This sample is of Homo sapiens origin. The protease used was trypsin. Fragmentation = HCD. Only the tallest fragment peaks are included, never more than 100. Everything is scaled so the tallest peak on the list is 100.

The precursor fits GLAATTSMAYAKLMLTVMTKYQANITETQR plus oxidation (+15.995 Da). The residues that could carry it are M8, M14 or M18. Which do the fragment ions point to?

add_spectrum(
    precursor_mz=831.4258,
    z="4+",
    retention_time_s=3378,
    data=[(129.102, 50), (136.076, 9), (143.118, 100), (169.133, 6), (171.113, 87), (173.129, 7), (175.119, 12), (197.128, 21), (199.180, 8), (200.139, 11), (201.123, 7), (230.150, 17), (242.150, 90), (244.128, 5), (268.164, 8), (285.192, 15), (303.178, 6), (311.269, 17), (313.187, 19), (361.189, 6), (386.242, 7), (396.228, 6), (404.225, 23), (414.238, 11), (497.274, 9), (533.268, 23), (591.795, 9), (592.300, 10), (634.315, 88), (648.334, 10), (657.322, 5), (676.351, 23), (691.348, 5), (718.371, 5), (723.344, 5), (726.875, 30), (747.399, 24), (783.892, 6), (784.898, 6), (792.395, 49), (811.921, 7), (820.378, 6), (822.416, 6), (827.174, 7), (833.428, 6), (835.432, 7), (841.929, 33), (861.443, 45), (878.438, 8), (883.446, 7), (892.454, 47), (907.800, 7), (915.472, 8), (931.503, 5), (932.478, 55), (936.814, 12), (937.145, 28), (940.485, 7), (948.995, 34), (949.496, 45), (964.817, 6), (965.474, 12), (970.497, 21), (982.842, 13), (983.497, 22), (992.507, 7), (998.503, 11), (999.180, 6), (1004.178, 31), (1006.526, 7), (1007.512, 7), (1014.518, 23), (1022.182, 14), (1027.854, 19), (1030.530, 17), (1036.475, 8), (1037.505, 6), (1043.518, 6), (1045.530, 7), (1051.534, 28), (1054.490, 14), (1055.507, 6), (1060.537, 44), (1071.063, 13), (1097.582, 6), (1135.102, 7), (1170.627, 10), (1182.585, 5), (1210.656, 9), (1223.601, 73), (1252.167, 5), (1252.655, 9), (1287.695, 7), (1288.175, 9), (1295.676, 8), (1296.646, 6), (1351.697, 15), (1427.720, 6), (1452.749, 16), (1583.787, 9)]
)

Agreement with y17++ at 1014.518, b11+ at 1054.490 and y18++ at 1071.063 is found for M8 but not for M14. Localization to M8 is in line with y13++ at 792.395, y15++ at 892.454 and y16++ at 948.995; localization to M18 is not. The modified site is M8, giving GLAATTSM(+15.99)AYAKLMLTVMTKYQANITETQR.

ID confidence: 0.99
Peak assignments: 175.12 y1+, 303.18 y2+, 404.23 y3+, 533.27 y4+, 634.32 y5+, 747.40 y6+, 861.44 y7+, 932.48 y8+, 1060.54 y9+, 1223.60 y10+, 1351.70 y11+, 676.35 y11++, 1452.75 y12+, 726.88 y12++, 1583.79 y13+, 792.40 y13++, 841.93 y14++, 892.45 y15++, 949.00 y16++, 1014.52 y17++, 1071.06 y18++, 1135.10 y19++, 1170.63 y20++, 1252.17 y21++, 907.80 y23+++, 936.81 y24+++, 970.50 y25+++, 1004.18 y26+++, 1027.85 y27+++, 1051.53 y28+++, 171.11 b2+, 242.15 b3+, 313.19 b4+, 414.24 b5+, 1054.49 b11+, 1182.59 b12+, 591.80 b12++, 1295.68 b13+, 648.33 b13++, 1007.51 b28+++, 1043.52 y9-NH3+, 718.37 y12-NH3++, 883.45 y15-H2O++, 940.49 y16-NH3++, 396.23 b5-H2O+, 497.27 b6-H2O+, 1036.48 b11-H2O+, 811.92 b16-H2O++, 143.12 a2+, 285.19 a4+, 386.24 a5+, 827.17 parent-NH3++++, 173.13 int. TV-CO, 200.14 int. AK, 201.12 int. TV, 230.15 int. TK, 244.13 int. AAT, 361.19 int. MTK, 136.08 imm(Y), 592.30 b12++ 13C, 937.15 y24+++ 13C, 949.50 y16++ 13C